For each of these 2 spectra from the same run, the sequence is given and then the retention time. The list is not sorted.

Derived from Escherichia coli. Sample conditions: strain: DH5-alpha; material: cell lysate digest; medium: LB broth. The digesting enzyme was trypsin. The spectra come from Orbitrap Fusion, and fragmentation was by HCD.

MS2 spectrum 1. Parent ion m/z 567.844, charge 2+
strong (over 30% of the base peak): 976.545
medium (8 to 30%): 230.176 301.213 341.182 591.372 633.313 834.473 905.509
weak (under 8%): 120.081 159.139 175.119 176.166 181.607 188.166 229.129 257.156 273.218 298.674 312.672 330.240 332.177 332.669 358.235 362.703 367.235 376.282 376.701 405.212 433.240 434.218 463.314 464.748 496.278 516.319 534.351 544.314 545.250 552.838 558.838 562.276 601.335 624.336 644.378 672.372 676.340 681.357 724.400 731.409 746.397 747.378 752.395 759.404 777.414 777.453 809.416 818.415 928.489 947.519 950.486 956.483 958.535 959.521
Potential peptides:
#1 [+229.1629]-AGWGASK[+229.1629] [99%]
Peak annotations:
- 273.218: a1+
- 301.213: b1+
- 330.240: a2+
- 358.235: b2+
- 376.282: y1+
- 463.314: y2+
- 516.319: a3+
- 534.351: y3+
- 544.314: b3+
- 558.838: precursor-H2O++
- 591.372: y4+
- 601.335: b4+
- 644.378: a5+
- 672.372: b5+
- 731.409: a6+
- 759.404: b6+
- 777.453: y5+
- 834.473: y6+
Retention time: 7.0 min

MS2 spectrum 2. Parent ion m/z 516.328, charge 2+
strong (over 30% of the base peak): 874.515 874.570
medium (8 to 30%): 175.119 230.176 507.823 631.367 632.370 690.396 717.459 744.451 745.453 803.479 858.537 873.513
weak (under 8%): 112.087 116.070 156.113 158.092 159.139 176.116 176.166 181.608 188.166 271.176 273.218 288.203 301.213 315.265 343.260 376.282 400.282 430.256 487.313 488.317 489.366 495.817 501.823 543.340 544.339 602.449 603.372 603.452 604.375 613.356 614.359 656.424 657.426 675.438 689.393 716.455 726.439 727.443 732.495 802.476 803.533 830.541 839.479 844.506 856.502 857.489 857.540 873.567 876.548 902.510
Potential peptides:
#1 [+229.1629]-LGSGSILR [99%]
Peak annotations:
- 112.087: imm R-NH3
- 158.092: y1-NH3+
- 175.119: y1+
- 271.176: y2-NH3+
- 288.203: y2+
- 315.265: a1+
- 343.260: b1+
- 400.282: b2+
- 487.313: b3+
- 488.317: y4+
- 507.823: precursor-NH3++
- 544.339: b4+
- 603.372: a5+
- 613.356: b5-H2O+
- 614.359: y6-H2O+
- 631.367: b5+
- 632.370: y6+
- 689.393: y7+
- 716.455: a6+
- 726.439: b6-H2O+
- 744.451: b6+
- 857.540: b7+
Retention time: 13.5 min